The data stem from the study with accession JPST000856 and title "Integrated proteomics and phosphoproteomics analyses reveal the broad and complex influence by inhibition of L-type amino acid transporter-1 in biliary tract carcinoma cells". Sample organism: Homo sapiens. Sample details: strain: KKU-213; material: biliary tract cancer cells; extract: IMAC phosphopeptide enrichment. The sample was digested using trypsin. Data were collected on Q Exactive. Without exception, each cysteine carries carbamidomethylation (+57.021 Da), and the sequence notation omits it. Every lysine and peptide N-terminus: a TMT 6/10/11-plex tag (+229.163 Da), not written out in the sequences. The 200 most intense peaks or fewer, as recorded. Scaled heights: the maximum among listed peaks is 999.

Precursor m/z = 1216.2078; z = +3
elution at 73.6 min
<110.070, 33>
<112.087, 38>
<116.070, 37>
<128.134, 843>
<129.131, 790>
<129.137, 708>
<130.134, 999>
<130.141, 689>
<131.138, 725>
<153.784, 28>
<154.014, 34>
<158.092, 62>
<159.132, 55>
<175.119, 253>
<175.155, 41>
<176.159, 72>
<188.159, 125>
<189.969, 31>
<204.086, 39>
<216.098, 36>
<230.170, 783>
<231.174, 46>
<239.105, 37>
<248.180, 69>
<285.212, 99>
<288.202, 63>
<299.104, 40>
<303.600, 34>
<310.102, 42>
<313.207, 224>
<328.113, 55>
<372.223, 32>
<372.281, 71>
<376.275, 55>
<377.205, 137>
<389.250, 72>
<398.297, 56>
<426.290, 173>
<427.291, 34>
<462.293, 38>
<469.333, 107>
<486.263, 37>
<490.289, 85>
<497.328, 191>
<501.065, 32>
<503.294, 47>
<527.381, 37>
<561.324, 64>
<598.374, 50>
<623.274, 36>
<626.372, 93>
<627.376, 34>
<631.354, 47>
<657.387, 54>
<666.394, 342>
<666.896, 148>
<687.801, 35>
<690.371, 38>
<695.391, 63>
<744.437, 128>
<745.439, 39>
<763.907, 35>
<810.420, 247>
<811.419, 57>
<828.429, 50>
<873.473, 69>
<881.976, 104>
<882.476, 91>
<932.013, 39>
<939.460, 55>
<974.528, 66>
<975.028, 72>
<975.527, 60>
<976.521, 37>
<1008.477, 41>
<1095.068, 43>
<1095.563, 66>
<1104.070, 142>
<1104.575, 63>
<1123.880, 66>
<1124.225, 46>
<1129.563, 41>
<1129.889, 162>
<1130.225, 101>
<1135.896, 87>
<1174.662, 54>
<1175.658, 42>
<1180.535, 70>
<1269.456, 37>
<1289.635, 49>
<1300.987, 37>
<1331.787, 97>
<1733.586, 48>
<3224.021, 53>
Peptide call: M[+15.9949]LAES[+79.9663]DES[+79.9663]GDEESVSQTDKTELQNTLR
Probability correct: 70%
Lower-ranked matches: M[+15.9949]LAES[+79.9663]DESGDEES[+79.9663]VSQTDKTELQNTLR (20%)
Too few site-determining ions to place the modification firmly.
From protein: Oxysterol-binding protein 1 (OSBP, P22059)
Taxon: Homo sapiens
Fragment annotation (best match): R-NH3 immonium = 112.087, tag reporter = 128.134, tag reporter = 129.131, tag reporter = 129.137, tag reporter = 130.134, tag reporter = 130.141, tag reporter = 131.138, y1-NH3+ = 158.092, y1+ = 175.119, intact tag = 230.170, intact tag isotope = 231.174, y2+ = 288.202, y3-NH3+ = 372.223, b1+ = 377.205, y3+ = 389.250, b2-CH4SO+ = 426.290, b2-CH4SO+ isotope = 427.291, a2+ = 462.293, y4-NH3+ = 486.263, b2+ = 490.289, b3-CH4SO+ = 497.328, y4+ = 503.294, b3+ = 561.324, b4-CH4SO+ = 626.372, b4-CH4SO+ isotope = 627.376, y5+ = 631.354, y9-H2O++ = 657.387, y9++ = 666.394, y9++ isotope = 666.896, b4+ = 690.371, y6+ = 744.437, y6+ isotope = 745.439, y7+ = 873.473, y13++ = 881.976, y13++ isotope = 882.476, y8+ = 974.528, y8+ isotope = 975.527, y17-H2O++ = 1095.068, y17-NH3++ = 1095.563, y17++ = 1104.070, y17++ isotope = 1104.575, y9+ = 1331.787